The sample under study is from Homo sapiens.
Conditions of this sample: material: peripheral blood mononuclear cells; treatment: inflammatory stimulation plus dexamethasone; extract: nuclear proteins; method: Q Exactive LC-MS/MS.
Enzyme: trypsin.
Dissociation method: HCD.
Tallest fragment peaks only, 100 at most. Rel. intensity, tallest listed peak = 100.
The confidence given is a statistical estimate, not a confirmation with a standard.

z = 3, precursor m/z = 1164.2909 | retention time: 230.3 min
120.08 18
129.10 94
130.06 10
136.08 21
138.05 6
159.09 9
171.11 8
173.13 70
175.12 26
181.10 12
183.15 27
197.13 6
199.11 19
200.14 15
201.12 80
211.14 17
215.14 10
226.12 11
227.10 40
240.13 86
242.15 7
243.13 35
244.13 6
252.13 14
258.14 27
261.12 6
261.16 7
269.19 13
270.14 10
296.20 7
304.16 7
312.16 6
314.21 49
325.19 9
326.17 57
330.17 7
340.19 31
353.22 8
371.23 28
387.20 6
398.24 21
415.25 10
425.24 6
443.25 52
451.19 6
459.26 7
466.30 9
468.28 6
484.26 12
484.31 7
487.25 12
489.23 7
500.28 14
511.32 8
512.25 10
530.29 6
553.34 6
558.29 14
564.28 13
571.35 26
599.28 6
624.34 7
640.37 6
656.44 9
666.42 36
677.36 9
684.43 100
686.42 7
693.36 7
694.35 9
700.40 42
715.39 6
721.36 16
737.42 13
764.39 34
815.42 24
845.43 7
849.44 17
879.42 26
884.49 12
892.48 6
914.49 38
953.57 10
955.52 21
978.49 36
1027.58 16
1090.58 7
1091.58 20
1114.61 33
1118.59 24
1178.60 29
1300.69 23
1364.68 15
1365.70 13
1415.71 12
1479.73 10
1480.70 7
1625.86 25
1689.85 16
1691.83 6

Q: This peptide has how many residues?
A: It has 30 residues.

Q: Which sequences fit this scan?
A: SLIEKIPTAKPELFAYPLDWSIVDSILM[Oxidation]ER
Estimated probability: 99%
Also possible: none in contention

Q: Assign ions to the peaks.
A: y1 at 175.12, y2 at 304.16, y3 at 451.19, y4 at 564.28, y5 at 677.36, y6 at 764.39, y7 at 879.42, y8 at 978.49, y9 at 1091.58, y10 at 1178.60, y11 at 1364.68, y12 at 1479.73, y14 at 1689.85, y14(2+) at 845.43, b2 at 201.12, b3 at 314.21, b4 at 443.25, b5 at 571.35, b6 at 684.43, b9 at 953.57, y3-CH4SO at 387.20, y4-CH4SO at 500.28, y6-CH4SO at 700.40, y7-CH4SO at 815.42, y8-CH4SO at 914.49, y9-CH4SO at 1027.58, y10-CH4SO at 1114.61, y11-CH4SO at 1300.69, y12-CH4SO at 1415.71, y14-CH4SO at 1625.86, b3-H2O at 296.20, b4-H2O at 425.24, b5-H2O at 553.34, b6-H2O at 666.42, b9-H2O(2+) at 468.28, a2 at 173.13, a4 at 415.25, a6 at 656.44, PTA-H2O internal at 252.13, PTA internal at 270.14, PLD internal at 326.17, PEL internal at 340.19, IEK-H2O internal at 353.22, IEK internal at 371.23, PTAK internal at 398.24, LIEK internal at 484.31, PELF internal at 487.25, YPLD internal at 489.23, PLDW internal at 512.25, PELFA internal at 558.29, PLDWS internal at 599.28, PTAKPE internal at 624.34, PELFAY internal at 721.36, imm F at 120.08, imm Y at 136.08, imm W at 159.09